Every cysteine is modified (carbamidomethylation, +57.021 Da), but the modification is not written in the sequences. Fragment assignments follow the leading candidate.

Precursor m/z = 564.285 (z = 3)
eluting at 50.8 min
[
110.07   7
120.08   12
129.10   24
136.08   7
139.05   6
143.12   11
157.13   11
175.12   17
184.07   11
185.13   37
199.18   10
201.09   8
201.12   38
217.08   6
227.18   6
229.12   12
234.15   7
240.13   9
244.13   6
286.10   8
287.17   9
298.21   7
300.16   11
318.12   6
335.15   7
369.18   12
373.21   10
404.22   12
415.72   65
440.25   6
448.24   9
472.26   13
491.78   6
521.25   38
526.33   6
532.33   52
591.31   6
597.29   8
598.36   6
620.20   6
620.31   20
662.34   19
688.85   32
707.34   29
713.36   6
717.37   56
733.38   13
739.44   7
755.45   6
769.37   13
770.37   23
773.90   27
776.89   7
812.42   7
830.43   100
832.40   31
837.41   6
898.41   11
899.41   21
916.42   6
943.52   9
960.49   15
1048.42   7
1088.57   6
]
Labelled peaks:
175.12 → y1
184.07 → b3-H2O
318.12 → y2-NH3
335.15 → y2
440.25 → int KDPV
521.25 → y4
620.31 → y5
688.85 → y12^2
717.37 → y6
773.90 → y14^2
832.40 → y7
960.49 → y8
Proposed peptide: GSGLSESLKDPVSVCR (firm)
Mods: only the fixed ones
Elemental formula: C69H119N21O26S
Calculated monoisotopic mass: 1689.8356 Da
Explained intensity: 26%
Cleavages seen: 9 of 15
From protein: WD domain, G-beta repeat-containing protein (TGME49_248290, S8G9M5)
Residues: 2208-2223
Observed mass: 1689.833 Da
Residues the ladder does not order: G1-S2, G3-L4, S5-L8, S13-V14
Likely interfering peptide: LALPAAEVESK (2+), giving b2 185.13, y2 234.15, b3 298.21, y6 662.34, y7 733.38, y8 830.43

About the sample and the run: The sample was prepared from Toxoplasma gondii ME49. Sample conditions: strain: ME49; extract: in-gel tryptic digest. The proteins underwent trypsin digestion. Measurements were performed with Orbitrap Eclipse as the instrument.